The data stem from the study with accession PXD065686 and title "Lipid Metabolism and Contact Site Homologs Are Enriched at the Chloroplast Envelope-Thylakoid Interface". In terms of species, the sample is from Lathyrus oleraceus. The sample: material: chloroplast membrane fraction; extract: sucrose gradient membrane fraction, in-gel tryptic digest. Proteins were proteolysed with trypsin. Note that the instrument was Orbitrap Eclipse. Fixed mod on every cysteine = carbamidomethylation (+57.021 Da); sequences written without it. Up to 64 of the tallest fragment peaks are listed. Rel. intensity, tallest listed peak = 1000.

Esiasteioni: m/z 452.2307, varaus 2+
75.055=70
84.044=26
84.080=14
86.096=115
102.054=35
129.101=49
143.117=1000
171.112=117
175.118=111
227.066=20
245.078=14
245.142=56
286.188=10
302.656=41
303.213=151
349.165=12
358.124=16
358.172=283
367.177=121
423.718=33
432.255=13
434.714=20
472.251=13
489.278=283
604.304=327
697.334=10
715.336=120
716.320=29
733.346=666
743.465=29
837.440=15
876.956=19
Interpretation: GIEDGEKR (very strong, 99%)
Elemental formula: C36H62N12O15 | Calculated mass: 902.4458 Da | Matched intensity: 94% | Bond coverage: 7 of 7 | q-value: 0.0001 | Source protein: Myelin-associated oligodendrocyte basic protein (KIW84_030383, A0A9D5ATV1) | Protein positions: 264-271 | Taxon: Pisum sativum | Observed mass: 902.447 Da | Residues the ladder does not order: none
Explained peaks:
imm E-H2O 84.044
imm K-NH3 84.080
imm L/I 86.096
imm E 102.054
a2+ 143.117
b2+ 171.112
y1+ 175.118
internal-ED-H2O 227.066
internal-ED 245.078
y4++ 245.142
y2-NH3+ 286.188
y5++ 302.656
y2+ 303.213
y6-H2O++ 358.172
y6++ 367.177
y7++ 423.718
y3+ 432.255
y4-NH3+ 472.251
y4+ 489.278
y5+ 604.304
y6-H2O+ 715.336
y6-NH3+ 716.320
y6+ 733.346